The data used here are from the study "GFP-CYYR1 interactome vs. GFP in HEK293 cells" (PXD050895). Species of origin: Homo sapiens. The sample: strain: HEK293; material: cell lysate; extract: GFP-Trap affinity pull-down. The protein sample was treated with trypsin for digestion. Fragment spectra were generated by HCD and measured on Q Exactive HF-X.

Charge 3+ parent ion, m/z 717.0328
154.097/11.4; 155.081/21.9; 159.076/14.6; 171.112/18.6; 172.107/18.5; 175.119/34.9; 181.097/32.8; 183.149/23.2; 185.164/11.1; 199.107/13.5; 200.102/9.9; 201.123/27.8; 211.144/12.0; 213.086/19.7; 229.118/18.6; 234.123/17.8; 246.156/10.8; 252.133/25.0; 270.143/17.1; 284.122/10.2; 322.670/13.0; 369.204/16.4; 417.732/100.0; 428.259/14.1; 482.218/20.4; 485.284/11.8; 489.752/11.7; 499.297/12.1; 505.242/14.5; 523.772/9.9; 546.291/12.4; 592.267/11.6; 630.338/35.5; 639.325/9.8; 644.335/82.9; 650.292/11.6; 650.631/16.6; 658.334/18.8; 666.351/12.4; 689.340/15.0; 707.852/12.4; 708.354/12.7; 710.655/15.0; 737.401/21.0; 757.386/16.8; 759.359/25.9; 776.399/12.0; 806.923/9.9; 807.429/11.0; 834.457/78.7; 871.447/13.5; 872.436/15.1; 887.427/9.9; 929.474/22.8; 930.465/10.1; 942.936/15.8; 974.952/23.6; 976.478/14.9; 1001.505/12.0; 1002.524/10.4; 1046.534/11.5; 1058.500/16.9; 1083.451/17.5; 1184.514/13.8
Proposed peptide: KDLAHTPSQLEGLDPATEAR
Conf.: fairly confident, 90%
Mods: none
Formula: C91H149N27O33
Precursor mass error: -2.1 ppm
Cleavages seen: 9 of 19
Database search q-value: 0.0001
Protein match: Cyclin-K (CCNK, O75909)
Protein positions: 29-48
Stretches of unproven order: K1-T6, P7-Q9, P15-E18
Identified fragments: {"y1": 175.119, "y2": 246.156, "y6": 644.335, "y6++": 322.670, "y7": 759.359, "y8": 872.436, "y9": 929.474, "y10": 1058.500, "b6": 666.351, "b9++": 489.752, "b10++": 546.291, "b12++": 639.325, "int PAT-H2O": 252.133, "int PAT": 270.143, "int DPA": 284.122}